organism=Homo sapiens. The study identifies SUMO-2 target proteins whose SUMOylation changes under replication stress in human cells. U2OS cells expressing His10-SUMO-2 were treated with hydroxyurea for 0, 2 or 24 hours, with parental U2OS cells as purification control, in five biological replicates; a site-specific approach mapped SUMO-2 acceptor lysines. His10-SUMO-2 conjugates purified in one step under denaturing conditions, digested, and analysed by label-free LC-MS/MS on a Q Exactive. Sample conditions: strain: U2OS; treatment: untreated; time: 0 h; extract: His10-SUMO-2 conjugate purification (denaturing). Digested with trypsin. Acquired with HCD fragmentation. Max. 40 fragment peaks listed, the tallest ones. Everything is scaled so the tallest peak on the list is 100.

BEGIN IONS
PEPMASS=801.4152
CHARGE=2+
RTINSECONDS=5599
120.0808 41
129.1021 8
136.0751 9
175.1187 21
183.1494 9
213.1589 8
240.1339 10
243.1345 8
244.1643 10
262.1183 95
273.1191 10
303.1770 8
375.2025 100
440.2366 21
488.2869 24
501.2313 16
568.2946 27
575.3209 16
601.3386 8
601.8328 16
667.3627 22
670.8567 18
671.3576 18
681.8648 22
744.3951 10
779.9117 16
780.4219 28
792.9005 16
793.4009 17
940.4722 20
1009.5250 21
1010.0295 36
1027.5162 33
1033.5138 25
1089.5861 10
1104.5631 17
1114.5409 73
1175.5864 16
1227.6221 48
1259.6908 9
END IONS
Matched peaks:
y1 +R	175.1187
y2 +Q	303.1770
y3 +H	440.2366
y4 +Q	568.2946
y5 +V	667.3627
y7 +C[Carbamidomethyl]L	940.4722
y8 +S	1027.5162
y9 +S	1114.5409
y10 +L	1227.6221
y11²⁺ +L	670.8567
y12²⁺ +F	744.3951
b2 +[Carbamyl]-AF	262.1183
b3 +L	375.2025
b4 +L	488.2869
b5 +S	575.3209
precursor-NH3²⁺	792.9005
internal LV	213.1589
F immonium	120.0808
y11²⁺ iso1	671.3576
precursor-NH3²⁺ iso1	793.4009
Best candidate: [Carbamyl]-AFLLSSC[Carbamidomethyl]LVQHQR - firm
Calculated monoisotopic mass: 1600.8144 Da | Precursor error: +0.9 ppm | Share of listed intensity explained: 68% | Cleavages seen: 11 of 12 | Protein match: Zinc finger and SCAN domain-containing protein 31 (ZSCAN31, Q96LW9) | Order not shown by the fragments: C7-L8